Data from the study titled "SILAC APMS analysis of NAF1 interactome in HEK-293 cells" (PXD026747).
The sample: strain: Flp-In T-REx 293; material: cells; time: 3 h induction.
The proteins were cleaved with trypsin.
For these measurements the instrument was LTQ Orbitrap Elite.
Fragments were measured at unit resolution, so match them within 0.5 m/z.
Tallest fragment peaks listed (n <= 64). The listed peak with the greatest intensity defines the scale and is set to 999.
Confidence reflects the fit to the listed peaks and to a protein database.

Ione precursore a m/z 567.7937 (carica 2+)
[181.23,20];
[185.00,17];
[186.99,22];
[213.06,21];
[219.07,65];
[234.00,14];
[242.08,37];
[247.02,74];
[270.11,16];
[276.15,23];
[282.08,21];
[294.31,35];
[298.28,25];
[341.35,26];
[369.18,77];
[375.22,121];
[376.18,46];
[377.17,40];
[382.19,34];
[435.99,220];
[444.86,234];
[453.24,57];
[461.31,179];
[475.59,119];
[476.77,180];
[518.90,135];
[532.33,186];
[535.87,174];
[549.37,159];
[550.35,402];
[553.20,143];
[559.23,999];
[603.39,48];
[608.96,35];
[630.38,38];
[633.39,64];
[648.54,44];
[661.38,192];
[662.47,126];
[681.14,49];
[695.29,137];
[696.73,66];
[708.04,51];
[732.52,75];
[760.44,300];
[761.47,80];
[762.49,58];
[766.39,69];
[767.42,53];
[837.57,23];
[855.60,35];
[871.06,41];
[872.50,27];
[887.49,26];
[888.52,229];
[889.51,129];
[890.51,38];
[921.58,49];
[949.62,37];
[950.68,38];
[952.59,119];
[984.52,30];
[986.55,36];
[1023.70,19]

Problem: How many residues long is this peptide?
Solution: A total of 9 residues.

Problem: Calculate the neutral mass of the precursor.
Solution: Computed: 1133.573 Da. Method: (m/z − 1.00728) × 2.

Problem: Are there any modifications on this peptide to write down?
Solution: Yes. Present: oxidation on M8 and a SILAC label on K9.

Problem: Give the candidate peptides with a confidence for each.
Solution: VFQVEYAM[+15.9949]K[+4.0251]
Reliability: firm

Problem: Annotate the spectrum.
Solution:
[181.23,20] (unknown);
[185.00,17] (unknown);
[186.99,22] (unknown);
[213.06,21] (unknown);
[219.07,65] (unknown);
[234.00,14] (unknown);
[242.08,37] (unknown);
[247.02,74] (unknown);
[270.11,16] (unknown);
[276.15,23] (unknown);
[282.08,21] (unknown);
[294.31,35] (unknown);
[298.28,25] (y2);
[341.35,26] (unknown);
[369.18,77] (y3);
[375.22,121] (b3);
[376.18,46] (unknown);
[377.17,40] (unknown);
[382.19,34] (unknown);
[435.99,220] (y7-H2O 2+);
[444.86,234] (y7 2+);
[453.24,57] (unknown);
[461.31,179] (unknown);
[475.59,119] (unknown);
[476.77,180] (unknown);
[518.90,135] (unknown);
[532.33,186] (y4);
[535.87,174] (unknown);
[549.37,159] (unknown);
[550.35,402] (unknown);
[553.20,143] (unknown);
[559.23,999] (precursor-H2O 2+);
[603.39,48] (b5);
[608.96,35] (unknown);
[630.38,38] (unknown);
[633.39,64] (unknown);
[648.54,44] (unknown);
[661.38,192] (y5);
[662.47,126] (unknown);
[681.14,49] (unknown);
[695.29,137] (unknown);
[696.73,66] (unknown);
[708.04,51] (unknown);
[732.52,75] (unknown);
[760.44,300] (y6);
[761.47,80] (y6 isotope);
[762.49,58] (unknown);
[766.39,69] (b6);
[767.42,53] (unknown);
[837.57,23] (b7);
[855.60,35] (unknown);
[871.06,41] (unknown);
[872.50,27] (unknown);
[887.49,26] (unknown);
[888.52,229] (y7);
[889.51,129] (y7 isotope);
[890.51,38] (unknown);
[921.58,49] (unknown);
[949.62,37] (unknown);
[950.68,38] (unknown);
[952.59,119] (unknown);
[984.52,30] (b8);
[986.55,36] (unknown);
[1023.70,19] (unknown)

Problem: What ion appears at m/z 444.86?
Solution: Ion: y7 2+. m/z: 444.86. Corresponds to the last 7 residues (QVEYAMK), charge 2+.

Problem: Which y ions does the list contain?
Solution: y2, y3, y4, y5, y6 and y7.